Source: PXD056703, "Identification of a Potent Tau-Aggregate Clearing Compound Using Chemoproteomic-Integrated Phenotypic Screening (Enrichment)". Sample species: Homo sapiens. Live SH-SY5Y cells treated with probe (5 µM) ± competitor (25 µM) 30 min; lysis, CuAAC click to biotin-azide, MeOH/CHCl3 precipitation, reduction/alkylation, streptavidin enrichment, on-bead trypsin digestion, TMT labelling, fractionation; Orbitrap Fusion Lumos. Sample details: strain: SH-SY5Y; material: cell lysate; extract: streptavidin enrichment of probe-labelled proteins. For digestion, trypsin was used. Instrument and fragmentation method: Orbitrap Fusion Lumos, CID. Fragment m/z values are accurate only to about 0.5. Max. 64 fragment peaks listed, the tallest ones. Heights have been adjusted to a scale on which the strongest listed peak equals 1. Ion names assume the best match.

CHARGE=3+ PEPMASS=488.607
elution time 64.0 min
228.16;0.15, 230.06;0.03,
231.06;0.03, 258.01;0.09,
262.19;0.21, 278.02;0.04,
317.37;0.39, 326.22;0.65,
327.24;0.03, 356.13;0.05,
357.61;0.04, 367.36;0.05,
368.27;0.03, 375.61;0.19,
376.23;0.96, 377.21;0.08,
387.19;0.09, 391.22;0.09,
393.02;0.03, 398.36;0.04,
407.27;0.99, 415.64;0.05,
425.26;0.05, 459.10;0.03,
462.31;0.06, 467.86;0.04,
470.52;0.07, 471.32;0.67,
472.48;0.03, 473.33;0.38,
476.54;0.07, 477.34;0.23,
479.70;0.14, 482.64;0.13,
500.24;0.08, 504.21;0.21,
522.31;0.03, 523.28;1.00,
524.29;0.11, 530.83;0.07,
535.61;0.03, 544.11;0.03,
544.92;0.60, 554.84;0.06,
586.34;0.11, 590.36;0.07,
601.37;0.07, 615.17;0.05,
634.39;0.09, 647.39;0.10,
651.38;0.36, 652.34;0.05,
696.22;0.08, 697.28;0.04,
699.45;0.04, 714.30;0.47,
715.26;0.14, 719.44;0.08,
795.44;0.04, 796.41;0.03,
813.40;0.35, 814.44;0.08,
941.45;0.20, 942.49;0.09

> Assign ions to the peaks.
b3+	228.16
y2++	262.19
y3++	326.22
b4+	356.13
b8++	357.61
y1+	376.23
y1+ iso1	377.21
b9++	407.27
y5++	425.26
b10++	471.32
p-H2O+++	482.64
y2+	523.28
y2+ iso1	524.29
b11++	544.92
y8++	554.84
b7+	615.17
y3-NH3+	634.39
y10++	647.39
y3+	651.38
y3+ iso1	652.34
b8+	714.30
b8+ iso1	715.26
b9+	813.40
b9+ iso1	814.44
b10+	941.45
b10+ iso1	942.49

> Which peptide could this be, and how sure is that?
VAGQDGSVVQFK(tmt)
Match confidence: 99%
Other contenders: none

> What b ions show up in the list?
b3, b4, b7, b8, b9, b10 and b11.

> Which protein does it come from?
Small ubiquitin-related modifier 3 (SUMO3, P55854), residues 21 to 32; number of other genes with the same peptide: 2.

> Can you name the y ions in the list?
y1, y2, y3, y5, y8 and y10.